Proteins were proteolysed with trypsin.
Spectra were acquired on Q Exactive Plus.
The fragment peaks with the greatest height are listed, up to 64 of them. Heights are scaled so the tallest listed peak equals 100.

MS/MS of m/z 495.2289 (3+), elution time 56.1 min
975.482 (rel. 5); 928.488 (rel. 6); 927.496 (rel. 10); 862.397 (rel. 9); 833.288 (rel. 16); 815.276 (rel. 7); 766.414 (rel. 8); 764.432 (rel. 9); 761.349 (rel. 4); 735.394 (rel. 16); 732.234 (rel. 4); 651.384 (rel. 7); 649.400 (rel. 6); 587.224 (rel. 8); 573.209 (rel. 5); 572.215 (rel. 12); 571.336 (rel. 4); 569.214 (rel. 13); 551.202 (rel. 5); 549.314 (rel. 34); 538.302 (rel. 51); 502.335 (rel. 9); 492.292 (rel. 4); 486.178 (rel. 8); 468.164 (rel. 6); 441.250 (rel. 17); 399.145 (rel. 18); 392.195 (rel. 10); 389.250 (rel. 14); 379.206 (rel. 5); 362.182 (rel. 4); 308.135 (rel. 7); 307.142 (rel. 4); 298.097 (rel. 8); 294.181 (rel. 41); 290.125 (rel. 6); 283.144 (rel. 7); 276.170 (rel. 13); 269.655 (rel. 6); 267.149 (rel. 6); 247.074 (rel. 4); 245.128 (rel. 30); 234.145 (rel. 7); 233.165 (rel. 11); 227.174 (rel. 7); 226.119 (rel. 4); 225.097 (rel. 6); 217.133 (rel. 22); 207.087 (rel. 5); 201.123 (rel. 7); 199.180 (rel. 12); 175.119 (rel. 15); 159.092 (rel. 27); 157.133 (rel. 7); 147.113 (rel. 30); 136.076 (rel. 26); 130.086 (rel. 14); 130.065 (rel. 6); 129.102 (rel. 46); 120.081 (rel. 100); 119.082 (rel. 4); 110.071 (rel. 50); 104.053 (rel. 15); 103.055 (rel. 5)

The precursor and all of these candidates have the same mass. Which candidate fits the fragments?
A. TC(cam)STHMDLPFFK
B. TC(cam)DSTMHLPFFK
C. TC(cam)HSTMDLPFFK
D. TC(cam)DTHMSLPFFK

TC(cam)HSTMDLPFFK (C). Ion matches (b and y): 9 for A, 7 for B, 11 for C and 7 for D.

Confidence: 0.99
Peaks accounted for: 120.08 F immonium | 538.30 y4 | 110.07 H immonium | 129.10 y1-H2O | 294.18 y2 | 147.11 y1 | 245.13 int PF | 217.13 int PF-CO | 399.15 b3 | 441.25 y3 | 833.29 b7 | 104.05 M immonium | 130.09 y1-NH3 | 276.17 y2-H2O | 569.21 b5-H2O | 392.20 int PFF | 298.10 int C(cam)H | 587.22 b5 | 766.41 y6 | 486.18 b4 | 815.28 b7-H2O | 651.38 y5 | 225.10 int HS | 269.66 y4++ | 468.16 b4-H2O | 207.09 int HS-H2O | 247.07 int MD